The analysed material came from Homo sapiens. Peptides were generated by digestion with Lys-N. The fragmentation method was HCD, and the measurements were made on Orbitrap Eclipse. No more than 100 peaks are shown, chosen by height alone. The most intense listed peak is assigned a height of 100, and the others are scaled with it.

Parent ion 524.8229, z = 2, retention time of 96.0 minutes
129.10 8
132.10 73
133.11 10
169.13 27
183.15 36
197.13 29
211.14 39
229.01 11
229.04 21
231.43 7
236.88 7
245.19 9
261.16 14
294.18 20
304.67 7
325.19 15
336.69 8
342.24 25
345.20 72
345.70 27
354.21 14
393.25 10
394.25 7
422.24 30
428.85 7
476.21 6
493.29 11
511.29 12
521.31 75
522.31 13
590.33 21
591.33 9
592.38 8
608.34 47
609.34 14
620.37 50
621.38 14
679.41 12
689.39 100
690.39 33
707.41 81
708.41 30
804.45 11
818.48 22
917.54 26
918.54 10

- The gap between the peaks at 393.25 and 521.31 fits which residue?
  Delta = 128.06; match: glutamine (Q) (residue mass 128.06).

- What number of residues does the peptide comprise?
  10 residues.

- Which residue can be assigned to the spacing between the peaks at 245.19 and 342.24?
  The observed gap, 97.05, agrees with the residue mass of proline (P), 97.05.

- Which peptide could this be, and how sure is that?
  VPPVQVSPLI (secure)

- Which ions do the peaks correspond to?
  y1: 132.10
y1 isotope: 133.11
a2: 169.13
internal-PL-CO: 183.15
b2: 197.13
internal-PL: 211.14
y2: 245.19
b3: 294.18
internal-PVQ: 325.19
y3: 342.24
b4: 393.25
internal-PPVQ: 422.24
internal-PVQVS: 511.29
b5: 521.31
b5 isotope: 522.31
a6: 592.38
internal-PPVQVS: 608.34
internal-PPVQVS isotope: 609.34
b6: 620.37
b6 isotope: 621.38
a7: 679.41
b7-H2O: 689.39
b7-H2O isotope: 690.39
b7: 707.41
b7 isotope: 708.41
b9: 917.54